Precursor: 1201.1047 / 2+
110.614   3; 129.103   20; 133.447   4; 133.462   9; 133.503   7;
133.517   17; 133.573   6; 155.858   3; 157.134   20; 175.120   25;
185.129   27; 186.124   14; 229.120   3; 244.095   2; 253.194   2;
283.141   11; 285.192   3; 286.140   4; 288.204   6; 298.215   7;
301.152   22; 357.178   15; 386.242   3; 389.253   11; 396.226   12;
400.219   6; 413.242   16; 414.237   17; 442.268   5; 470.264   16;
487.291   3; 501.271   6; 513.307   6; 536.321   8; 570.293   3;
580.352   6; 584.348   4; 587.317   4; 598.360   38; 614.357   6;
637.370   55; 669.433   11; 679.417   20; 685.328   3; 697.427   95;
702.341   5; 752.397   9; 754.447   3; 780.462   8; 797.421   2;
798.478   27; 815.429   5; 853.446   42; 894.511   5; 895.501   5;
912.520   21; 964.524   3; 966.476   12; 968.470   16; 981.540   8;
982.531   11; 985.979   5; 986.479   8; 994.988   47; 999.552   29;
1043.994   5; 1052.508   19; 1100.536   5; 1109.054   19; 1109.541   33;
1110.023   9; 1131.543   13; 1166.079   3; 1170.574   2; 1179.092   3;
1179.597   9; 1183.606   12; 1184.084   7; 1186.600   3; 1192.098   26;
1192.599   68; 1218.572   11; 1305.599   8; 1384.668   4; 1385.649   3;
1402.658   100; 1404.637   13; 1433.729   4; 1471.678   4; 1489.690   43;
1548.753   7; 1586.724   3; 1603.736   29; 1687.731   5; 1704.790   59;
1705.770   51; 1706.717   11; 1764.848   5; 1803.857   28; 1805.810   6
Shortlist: {"AIIDGKVTNSPSSYDTDTFTIR": "99%"}
Formula: C104H165N27O38; Calculated monoisotopic mass: 2400.1809 Da; Precursor error: +5.8 ppm; Share of listed intensity explained: 77%; Bond coverage: 20 of 21; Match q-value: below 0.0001; From protein: Hemolysin-type calcium-binding repeat protein (DVU_1012, Q72DB7)
Fragment matches:
  1402.658 y12
  697.427 b7
  1192.599 precursor-17^2+
  1704.790 y15
  637.370 y5
  994.988 y18^2+
  1489.690 y13
  853.446 y7
  598.360 b6
  1603.736 y14
  999.552 b10
  1803.857 y16
  798.478 b8
  185.129 b2
  1192.098 precursor-18^2+
  175.120 y1
  301.152 int. DGK
  912.520 b9
  157.134 a2
  679.417 b7-18
  1052.508 y19^2+
  1109.054 y20^2+
  414.237 int. IDGK
  968.470 y8
  413.242 b4
  470.264 b5
  186.124 int. GK
  1131.543 y9
  966.476 y17^2+
  982.531 b10-17
  1218.572 y10
  389.253 y3
  669.433 a7
  752.397 y6
  1305.599 y11
  780.462 b8-18
  536.321 y4
  981.540 b10-18
  986.479 y18-17^2+
  298.215 b3
  1548.753 b15
  288.204 y2
  580.352 b6-18
  400.219 int. DGKV
  895.501 b9-17
  894.511 b9-18
  1100.536 y20-17^2+
  1043.994 y19-17^2+
  1764.848 b17
  985.979 y18-18^2+
  442.268 a5
  286.140 int. IDG
  1471.678 y13-18
  1433.729 b14
  285.192 int. GKV
  386.242 int. GKVT
  229.120 int. ID

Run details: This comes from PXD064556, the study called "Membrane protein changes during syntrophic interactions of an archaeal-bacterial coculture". Organisms in this study: Nitratidesulfovibrio vulgaris str. Hildenborough and Methanococcus maripaludis S2. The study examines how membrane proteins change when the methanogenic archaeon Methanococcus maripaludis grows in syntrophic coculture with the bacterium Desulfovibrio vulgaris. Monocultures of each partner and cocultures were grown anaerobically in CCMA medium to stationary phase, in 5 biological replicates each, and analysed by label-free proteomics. Experimental condition: material: whole cells; medium: CCMA medium, anaerobic, 37 °C; time: stationary phase. Enzyme: trypsin. Which instrument and fragmentation? Orbitrap Exploris 480 and HCD.